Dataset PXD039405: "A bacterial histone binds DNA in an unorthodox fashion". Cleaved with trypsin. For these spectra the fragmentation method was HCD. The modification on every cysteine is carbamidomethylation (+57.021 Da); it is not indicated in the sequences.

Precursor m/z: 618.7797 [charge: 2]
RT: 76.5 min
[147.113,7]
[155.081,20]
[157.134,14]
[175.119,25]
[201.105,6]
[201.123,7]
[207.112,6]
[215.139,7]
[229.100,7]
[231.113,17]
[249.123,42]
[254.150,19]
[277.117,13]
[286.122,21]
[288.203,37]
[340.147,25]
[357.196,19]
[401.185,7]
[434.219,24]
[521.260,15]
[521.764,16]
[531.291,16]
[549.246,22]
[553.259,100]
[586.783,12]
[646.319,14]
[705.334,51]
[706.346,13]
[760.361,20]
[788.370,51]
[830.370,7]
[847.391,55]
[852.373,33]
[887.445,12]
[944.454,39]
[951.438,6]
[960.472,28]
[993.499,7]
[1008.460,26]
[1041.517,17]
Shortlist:
  MPGVM[Oxidation]GVDVCR - very high, 99%
PTMs: oxidation on M5 | Elemental formula: C49H85N15O16S3 | Theoretical neutral mass: 1235.5461 Da | Backbone bonds with an ion: 8 of 10 | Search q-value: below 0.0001 | Precursor neutral mass: 1235.545 Da | Order taken from the database: G6-V7, V9-C10
Identified fragments:
| m/z | ion |
|---|---|
| 175.119 | y1 |
| 201.105 | a2 |
| 229.100 | b2 |
| 254.150 | internal-PGV |
| 286.122 | b3 |
| 401.185 | internal-PGVM[Oxidation] |
| 434.219 | y3 |
| 521.260 | y10-CH4SO²⁺ |
| 521.764 | y10-CH4SO²⁺ M+1 |
| 549.246 | y4 |
| 553.259 | y10²⁺ |
| 586.783 | precursor-CH4SO²⁺ |
| 705.334 | y6 |
| 788.370 | y7-CH4SO |
| 852.373 | y7 |
| 887.445 | y8-CH4SO |
| 951.438 | y8 |
| 1008.460 | y9 |
| 1041.517 | y10-CH4SO |
Further peaks fit a co-eluting peptide: EFLSNDQDIR, charge 2, m/z 618.80; its peaks: b2 277.117, y2 288.203, y4 531.291, y5 646.319, y6 760.361, y7 847.391, y8 960.472